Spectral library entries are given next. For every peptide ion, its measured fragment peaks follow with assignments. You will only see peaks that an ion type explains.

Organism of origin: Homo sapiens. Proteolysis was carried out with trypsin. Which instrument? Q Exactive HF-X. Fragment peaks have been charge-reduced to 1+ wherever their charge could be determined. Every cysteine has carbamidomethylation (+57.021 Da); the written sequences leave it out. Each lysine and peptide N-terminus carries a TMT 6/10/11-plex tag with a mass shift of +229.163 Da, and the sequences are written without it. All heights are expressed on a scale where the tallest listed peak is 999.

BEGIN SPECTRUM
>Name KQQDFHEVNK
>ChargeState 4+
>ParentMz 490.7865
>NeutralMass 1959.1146
M/Z	Rel. Int.	Ion
102.0549	35	imm(E)
110.0712	417	imm(H)
120.0807	48	imm(F)
230.1700	126	tag ion
257.1397	22	FH-CO internal
267.1072	37	HE internal
285.1346	50	FH internal
376.2755	86	y1
414.1772	23	FHE internal
473.2927	33	y2-NH3
559.4326	13	a1
587.4272	19	b1
589.3876	155	y3
700.4182	24	y4-H2O
715.4860	34	b2
718.4304	92	y4
815.5496	22	a3
843.5450	35	b3
855.4886	31	y5
941.5465	15	b4-NH3
958.5728	999	b4
1077.6467	113	a5
1105.6414	452	b5
1214.7051	253	a6
1242.7004	140	b6
1343.7479	21	a7
1371.7424	82	b7
1470.8225	50	b8
END SPECTRUM
Estimated confidence: very strong

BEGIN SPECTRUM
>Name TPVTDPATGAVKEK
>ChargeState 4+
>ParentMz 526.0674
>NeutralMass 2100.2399
M/Z	Rel. Int.	Ion
230.1700	999	tag ion
331.2177	365	b1
376.2752	153	y1
499.3439	55	a3
505.3177	72	y2
586.3764	67	VKE internal
610.3759	118	b4-H2O
743.4139	562	b5
862.5757	162	y3
961.6447	178	y4
1032.6814	144	y5
1089.7030	546	y6
1172.7382	57	y7-H2O
1190.7502	740	y7
1243.7767	220	y8-H2O
1261.7878	312	y8
1340.8297	217	y9-H2O
1358.8407	190	y9
END SPECTRUM
Estimated confidence: very strong

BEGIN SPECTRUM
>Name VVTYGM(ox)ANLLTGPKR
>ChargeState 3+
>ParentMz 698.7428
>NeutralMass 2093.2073
M/Z	Rel. Int.	Ion
112.0868	64	imm(R-NH3)
136.0757	219	imm(Y)
158.0925	79	y1-NH3
175.1190	536	y1
230.1702	999	tag ion
301.2432	228	a1
329.2383	280	b1
428.3075	153	b2
529.3545	123	b3
599.8766	76	y9++
686.4514	153	y4
749.4398	208	b5
770.4741	76	y5-NH3
787.4987	163	y5
900.5872	98	y6
903.5148	106	b7-CH4SO
1017.5574	93	b8-CH4SO
1127.7100	77	y8
1130.6425	75	b9-CH4SO
1338.8055	169	y11-CH4SO
1501.8689	205	y12-CH4SO
1602.9189	251	y13-CH4SO
1701.9885	284	y14-CH4SO
END SPECTRUM
Estimated confidence: very strong